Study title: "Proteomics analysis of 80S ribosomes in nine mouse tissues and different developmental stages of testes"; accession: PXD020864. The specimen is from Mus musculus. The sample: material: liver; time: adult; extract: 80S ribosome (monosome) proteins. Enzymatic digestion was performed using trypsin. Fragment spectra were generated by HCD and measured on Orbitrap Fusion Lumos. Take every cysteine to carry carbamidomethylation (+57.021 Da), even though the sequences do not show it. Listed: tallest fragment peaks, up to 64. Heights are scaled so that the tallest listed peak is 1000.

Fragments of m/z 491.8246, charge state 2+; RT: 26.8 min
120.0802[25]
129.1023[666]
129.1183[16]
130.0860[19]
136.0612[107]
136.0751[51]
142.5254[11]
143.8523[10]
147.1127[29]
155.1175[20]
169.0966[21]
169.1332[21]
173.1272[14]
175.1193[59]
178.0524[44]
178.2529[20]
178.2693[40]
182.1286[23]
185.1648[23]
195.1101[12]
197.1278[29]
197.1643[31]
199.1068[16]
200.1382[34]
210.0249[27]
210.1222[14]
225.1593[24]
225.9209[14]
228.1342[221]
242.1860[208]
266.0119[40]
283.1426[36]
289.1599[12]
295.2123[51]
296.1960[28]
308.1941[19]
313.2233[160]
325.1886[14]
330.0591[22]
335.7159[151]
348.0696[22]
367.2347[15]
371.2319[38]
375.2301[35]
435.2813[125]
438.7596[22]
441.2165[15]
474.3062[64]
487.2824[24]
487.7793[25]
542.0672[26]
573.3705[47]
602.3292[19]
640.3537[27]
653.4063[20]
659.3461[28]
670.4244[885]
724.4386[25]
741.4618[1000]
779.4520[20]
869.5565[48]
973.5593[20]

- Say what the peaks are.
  {"y1 +R": 175.1193, "y4 +VLS": 474.3062, "y5 +V": 573.3705, "y6 +P": 670.4244, "y6++": 335.7159, "y7 +A": 741.4618, "y7++": 371.2319, "y8 +K": 869.5565, "y8++": 435.2813, "b2 +IK": 242.1860, "b3 +A": 313.2233, "y7-NH3": 724.4386, "b2-NH3": 225.1593, "b3-H2O": 295.2123, "b3-NH3": 296.1960, "b4-NH3++": 197.1278, "internal-AP": 169.0966, "internal-KA": 200.1382, "internal-APVV": 367.2347}

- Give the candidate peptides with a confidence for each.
  IKAPVVLSR
Est. probability: 0.99
Also possible: n/a

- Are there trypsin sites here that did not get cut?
  1, namely after K2.

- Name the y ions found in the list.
  y1, y4, y5, y6, y7 and y8.